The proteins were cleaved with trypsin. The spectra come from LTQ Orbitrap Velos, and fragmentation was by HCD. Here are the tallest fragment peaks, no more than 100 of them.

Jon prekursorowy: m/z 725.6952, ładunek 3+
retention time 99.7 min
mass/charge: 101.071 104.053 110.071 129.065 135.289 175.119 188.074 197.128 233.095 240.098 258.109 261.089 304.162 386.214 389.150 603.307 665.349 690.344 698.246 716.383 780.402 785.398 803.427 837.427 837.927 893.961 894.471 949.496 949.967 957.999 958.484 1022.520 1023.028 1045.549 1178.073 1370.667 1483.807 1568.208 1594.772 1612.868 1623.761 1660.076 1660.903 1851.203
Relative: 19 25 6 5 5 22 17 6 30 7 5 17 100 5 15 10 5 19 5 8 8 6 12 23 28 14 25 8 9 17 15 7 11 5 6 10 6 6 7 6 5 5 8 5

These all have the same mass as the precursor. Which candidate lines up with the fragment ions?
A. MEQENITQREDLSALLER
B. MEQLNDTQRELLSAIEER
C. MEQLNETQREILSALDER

C, namely MEQLNETQREILSALDER. In terms of matched b and y ions, the counts are 9 for A, 9 for B and 13 for C.

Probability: 99%
Peak labels:
| m/z | ion |
|---|---|
| 101.071 | immonium Q |
| 104.053 | immonium M |
| 175.119 | y1 |
| 233.095 | a2 |
| 240.098 | internal EQ-H2O |
| 258.109 | internal EQ |
| 261.089 | b2 |
| 304.162 | y2 |
| 386.214 | internal TQR |
| 389.150 | b3 |
| 603.307 | y5 |
| 690.344 | y6 |
| 780.402 | y13++ |
| 803.427 | y7 |
| 837.427 | y14++ |
| 837.927 | y14++ M+1 |
| 893.961 | y15++ |
| 894.471 | y15++ M+1 |
| 949.496 | y16-NH3++ |
| 957.999 | y16++ |
| 1022.520 | y17++ |
| 1023.028 | y17++ M+1 |
| 1045.549 | y9 |